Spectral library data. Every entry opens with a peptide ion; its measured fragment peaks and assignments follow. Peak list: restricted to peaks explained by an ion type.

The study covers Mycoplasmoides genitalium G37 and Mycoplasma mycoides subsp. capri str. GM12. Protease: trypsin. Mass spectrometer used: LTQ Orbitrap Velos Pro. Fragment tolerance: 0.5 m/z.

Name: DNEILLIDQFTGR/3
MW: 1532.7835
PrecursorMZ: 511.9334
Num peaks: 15
333.17 35 y3
410.17 19 y7-H2O++ or y7-NH3++
480.26 58 y4
585.34 48 b5
608.43 51 y5
681.43 22 b6-NH3
698.43 100 b6
723.35 98 y6
794.52 19 b7-NH3
811.52 73 b7
836.51 94 y7
949.52 91 y8
1062.68 37 y9
1201.69 22 b10
1304.85 29 y11
Posterior probability: 0.99

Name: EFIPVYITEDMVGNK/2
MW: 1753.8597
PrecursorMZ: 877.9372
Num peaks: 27
390.33 7 b3
548.42 3 y5
568.37 5 b5-H2O
586.46 3 b5
663.62 3 y6
683.59 83 y12++
731.52 4 b6-H2O
740.10 13 y13++
749.51 5 b6
750.50 2 b6 isotope
792.51 5 y7
844.61 5 b7-H2O
862.58 9 b7
863.64 4 b7 isotope
893.54 28 y8
894.53 7 y8 isotope
1006.63 15 y9
1007.72 5 y9 isotope
1169.70 28 y10
1170.76 13 y10 isotope
1268.88 2 y11
1348.87 2 y12-NH3
1365.89 100 y12
1366.87 58 y12 isotope
1437.91 9 b12
1438.87 2 b12 isotope
1479.00 4 y13
Posterior probability: 0.99

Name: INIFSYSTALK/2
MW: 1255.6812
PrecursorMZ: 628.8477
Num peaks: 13
228.08 21 b2
341.17 14 b3
432.26 6 y4
488.26 7 b4
519.34 9 y5
575.34 9 b5
682.43 18 y6
769.43 59 y7
807.43 6 b7-H2O
916.52 100 y8
1029.60 60 y9
1110.61 9 b10
1143.69 15 y10
Posterior probability: 0.99